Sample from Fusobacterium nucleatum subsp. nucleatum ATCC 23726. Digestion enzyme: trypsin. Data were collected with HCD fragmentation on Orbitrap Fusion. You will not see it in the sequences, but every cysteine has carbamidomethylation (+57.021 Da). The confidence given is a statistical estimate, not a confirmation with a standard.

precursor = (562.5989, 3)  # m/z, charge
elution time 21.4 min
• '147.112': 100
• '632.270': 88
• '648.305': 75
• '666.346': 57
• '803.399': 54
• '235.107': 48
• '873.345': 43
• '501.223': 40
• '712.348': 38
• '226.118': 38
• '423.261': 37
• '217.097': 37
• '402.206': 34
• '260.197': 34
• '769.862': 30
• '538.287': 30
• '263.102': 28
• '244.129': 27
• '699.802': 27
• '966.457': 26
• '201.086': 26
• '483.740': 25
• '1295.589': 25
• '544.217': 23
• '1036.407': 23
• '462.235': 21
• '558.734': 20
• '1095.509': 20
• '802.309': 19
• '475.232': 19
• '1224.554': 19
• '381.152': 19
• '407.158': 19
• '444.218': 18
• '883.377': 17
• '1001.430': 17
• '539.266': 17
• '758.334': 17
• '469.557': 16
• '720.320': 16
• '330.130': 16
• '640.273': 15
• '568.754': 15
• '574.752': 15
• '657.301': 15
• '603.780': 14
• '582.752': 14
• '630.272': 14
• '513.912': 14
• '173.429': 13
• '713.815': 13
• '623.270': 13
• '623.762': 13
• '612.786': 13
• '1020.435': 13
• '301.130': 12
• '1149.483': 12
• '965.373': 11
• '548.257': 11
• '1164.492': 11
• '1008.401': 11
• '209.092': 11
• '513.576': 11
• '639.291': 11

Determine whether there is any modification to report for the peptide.
No, none.

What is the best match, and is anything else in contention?
FDKAEEYHQDYLK (confidence 0.99)

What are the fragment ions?
- y1, 147.112
- b10 2+, 632.270
- y10 2+, 648.305
- y5, 666.346
- y6, 803.399
- a2, 235.107
- y11 2+, 712.348
- y3, 423.261
- y6 2+, 402.206
- y2, 260.197
- y12 2+, 769.862
- y4, 538.287
- b2, 263.102
- int(DK), 244.129
- y7, 966.457
- int(AE), 201.086
- y7 2+, 483.740
- y10, 1295.589
- int(YHQD), 544.217
- b4, 462.235
- y8, 1095.509
- y11 3+, 475.232
- y9, 1224.554
- int(HQD), 381.152
- int(QDY), 407.158
- b4-H2O, 444.218
- b7, 883.377
- b6, 720.320
- int(AEE), 330.130
- b9 2+, 574.752
- y9-H2O 2+, 603.780
- y12 3+ M+1, 513.912
- b10-H2O 2+, 623.270
- b10-NH3 2+, 623.762
- y9 2+, 612.786
- b8, 1020.435
- int(YH), 301.130
- y8 2+, 548.257
- y12 3+, 513.576
- y10-H2O 2+, 639.291